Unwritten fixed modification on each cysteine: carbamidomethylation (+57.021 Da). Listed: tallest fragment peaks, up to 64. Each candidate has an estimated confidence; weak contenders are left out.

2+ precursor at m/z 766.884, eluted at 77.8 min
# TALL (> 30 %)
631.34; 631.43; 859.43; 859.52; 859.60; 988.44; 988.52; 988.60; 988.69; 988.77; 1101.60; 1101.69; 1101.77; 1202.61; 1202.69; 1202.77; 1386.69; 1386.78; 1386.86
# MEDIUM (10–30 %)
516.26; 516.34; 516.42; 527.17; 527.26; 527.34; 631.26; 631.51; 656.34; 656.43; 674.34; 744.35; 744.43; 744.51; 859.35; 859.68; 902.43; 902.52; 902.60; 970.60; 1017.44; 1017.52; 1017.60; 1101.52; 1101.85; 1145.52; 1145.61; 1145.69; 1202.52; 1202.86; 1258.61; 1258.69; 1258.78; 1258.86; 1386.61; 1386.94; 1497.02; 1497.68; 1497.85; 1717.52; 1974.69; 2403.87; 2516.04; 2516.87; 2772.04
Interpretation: GCLTLEDLDQIQK - very strong, 99%
Calculated mass: 1531.7552 Da; Intensity explained: 30%; Protein: L-lactate dehydrogenase (ldh, P62054); Position in protein: 204-216; Measured neutral mass: 1531.753 Da; Order not shown by the fragments: G1-L3
Peaks accounted for: 516.34 (y4), 527.26 (b5-H2O), 631.34 (y5), 656.34 (b6-H2O), 674.34 (b6), 744.51 (y6), 859.52 (y7), 902.43 (b8), 970.60 (y8-H2O), 988.60 (y8), 1017.52 (b9), 1101.69 (y9), 1145.61 (b10), 1202.77 (y10), 1258.78 (b11), 1386.78 (b12)

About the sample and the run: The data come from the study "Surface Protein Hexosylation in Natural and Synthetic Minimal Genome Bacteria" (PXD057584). The study covers Mycoplasmoides genitalium G37 and Mycoplasma mycoides subsp. capri str. GM12. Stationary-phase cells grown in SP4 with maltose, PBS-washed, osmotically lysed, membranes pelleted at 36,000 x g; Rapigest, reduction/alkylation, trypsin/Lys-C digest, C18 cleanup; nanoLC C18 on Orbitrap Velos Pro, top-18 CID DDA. Recorded for this sample: strain: JCVI-Syn3A; material: membrane-enriched cell fraction; genotype: synthetic minimal genome; medium: SP4 medium with 3 mg/mL maltose; time: stationary phase; extract: trypsin/Lys-C digest, C18 cleanup. The digestion used trypsin. Which instrument? LTQ Orbitrap Velos Pro. Fragment masses are of low resolution, good to about 0.5 m/z.